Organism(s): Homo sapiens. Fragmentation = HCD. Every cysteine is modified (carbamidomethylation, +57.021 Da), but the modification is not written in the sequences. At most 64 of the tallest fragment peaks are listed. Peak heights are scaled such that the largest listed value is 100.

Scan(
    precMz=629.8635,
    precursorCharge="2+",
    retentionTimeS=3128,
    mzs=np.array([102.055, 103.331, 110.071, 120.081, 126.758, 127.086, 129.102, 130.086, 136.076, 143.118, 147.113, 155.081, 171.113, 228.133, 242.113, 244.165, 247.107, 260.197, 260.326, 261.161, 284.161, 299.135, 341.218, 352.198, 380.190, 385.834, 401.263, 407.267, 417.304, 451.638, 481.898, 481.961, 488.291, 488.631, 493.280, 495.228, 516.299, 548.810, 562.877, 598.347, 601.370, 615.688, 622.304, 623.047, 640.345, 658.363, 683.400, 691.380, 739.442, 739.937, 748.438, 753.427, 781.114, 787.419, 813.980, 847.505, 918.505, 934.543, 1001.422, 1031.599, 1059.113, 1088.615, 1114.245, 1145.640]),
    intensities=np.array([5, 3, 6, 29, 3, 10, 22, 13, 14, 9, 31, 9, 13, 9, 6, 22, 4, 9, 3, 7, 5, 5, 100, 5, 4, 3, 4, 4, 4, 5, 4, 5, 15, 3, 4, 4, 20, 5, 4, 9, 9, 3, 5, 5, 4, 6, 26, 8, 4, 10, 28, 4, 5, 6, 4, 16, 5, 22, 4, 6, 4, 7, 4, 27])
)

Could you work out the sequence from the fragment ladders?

The precursor is at m/z 629.8635, its charge is 2+, and its neutral mass is 1257.712 Da.

From the C-terminus, the y series, with water plus one proton (19.018) as its origin:
y1 147.113: +128.095 = K
y2 244.165: +97.052 = P
y3 341.218: +97.053 = P
y4 488.291: +147.073 = F
y5 601.370: +113.079 = L/I
y6 748.438: +147.068 = F
y7 847.505: +99.067 = V
y8 934.543: +87.038 = S
y9 1031.599: +97.056 = P
y10 1088.615: +57.016 = G
y11 1145.640: +57.025 = G
Spacing between the final y ion and MH+: 113.08 = L/I

Here is the b series, read from the N-terminus and starting from a proton (1.007):
b2 171.113: +170.106 = a mass that would fit A + V, or G + L/I
b3 228.133: +57.020 = G
b(n) 658.363: +430.230 = an open gap
b(n) 918.505: +260.142 = a mass that would fit F + L/I
Mass difference, last b ion to MH+ minus H2O: 322.20 = an open gap

The peptide assignment is LGGPSVFLFPPK, for which the calculated mass is 1257.712 Da. These steps cannot tell L from I.

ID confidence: high, 99%
Annotation: 120.081 is F immonium | 127.086 is internal GP-CO | 129.102 is y1-H2O | 130.086 is y1-NH3 | 143.118 is a2 | 147.113 is y1 | 155.081 is internal GP | 171.113 is b2 | 228.133 is b3 | 242.113 is internal GPS | 244.165 is y2 | 261.161 is internal FL | 284.161 is internal PSV | 299.135 is internal GGPS | 341.218 is y3 | 488.291 is y4 | 493.280 is b6-H2O | 516.299 is y9²⁺ | 601.370 is y5 | 640.345 is b7-H2O | 658.363 is b7 | 691.380 is internal PSVFLF | 748.438 is y6 | 753.427 is b8-H2O | 847.505 is y7 | 918.505 is b9 | 934.543 is y8 | 1031.599 is y9 | 1088.615 is y10 | 1145.640 is y11